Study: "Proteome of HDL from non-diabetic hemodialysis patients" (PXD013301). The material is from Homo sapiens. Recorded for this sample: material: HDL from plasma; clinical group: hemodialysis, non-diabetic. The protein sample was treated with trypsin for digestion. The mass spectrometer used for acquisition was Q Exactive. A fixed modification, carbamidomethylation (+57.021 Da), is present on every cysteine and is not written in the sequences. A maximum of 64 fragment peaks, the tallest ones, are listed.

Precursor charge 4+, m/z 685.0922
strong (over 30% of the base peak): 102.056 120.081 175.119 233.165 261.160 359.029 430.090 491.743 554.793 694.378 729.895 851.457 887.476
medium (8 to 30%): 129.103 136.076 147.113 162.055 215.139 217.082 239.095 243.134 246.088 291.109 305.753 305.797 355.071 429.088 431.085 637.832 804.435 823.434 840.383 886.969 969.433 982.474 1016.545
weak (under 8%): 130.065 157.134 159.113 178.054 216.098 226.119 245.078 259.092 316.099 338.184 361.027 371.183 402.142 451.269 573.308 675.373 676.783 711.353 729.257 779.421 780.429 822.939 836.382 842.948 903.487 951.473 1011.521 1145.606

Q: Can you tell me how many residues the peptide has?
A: The peptide is 24 residues long.

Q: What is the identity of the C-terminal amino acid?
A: Arginine, symbol R.

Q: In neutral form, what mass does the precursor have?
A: Taking the proton mass 1.00728 off the m/z and then multiplying by 4 gives 2736.340 Da.

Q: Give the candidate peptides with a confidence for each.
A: FIIEGM[Oxidation]EEAGSVALEELVEKEKDR, 0.90

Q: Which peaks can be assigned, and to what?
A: 233.165 is a2 | 120.081 is imm F | 261.160 is b2 | 851.457 is y15^2 | 729.895 is y12^2 | 175.119 is y1 | 102.056 is imm E | 887.476 is y16^2 iso1 | 694.378 is y11^2 | 886.969 is y16^2 | 637.832 is y10^2 | 804.435 is y6 | 903.487 is y7 | 836.382 is b7 | 822.939 is y14^2 | 573.308 is y9^2 | 842.948 is y15-NH3^2 | 779.421 is y13^2 | 675.373 is y5 | 216.098 is internal AGS | 1145.606 is y9

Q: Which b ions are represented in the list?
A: b2 and b7.

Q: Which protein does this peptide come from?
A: Beta-Ala-His dipeptidase (CNDP1, Q96KN2), residues 193 to 216.

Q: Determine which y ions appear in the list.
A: y1, y5, y6, y7, y9, y10, y11, y12, y13, y14, y15 and y16.

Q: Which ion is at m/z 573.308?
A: The ion at m/z 573.308 is y9^2, corresponding to the last 9 residues (ELVEKEKDR), charge 2+.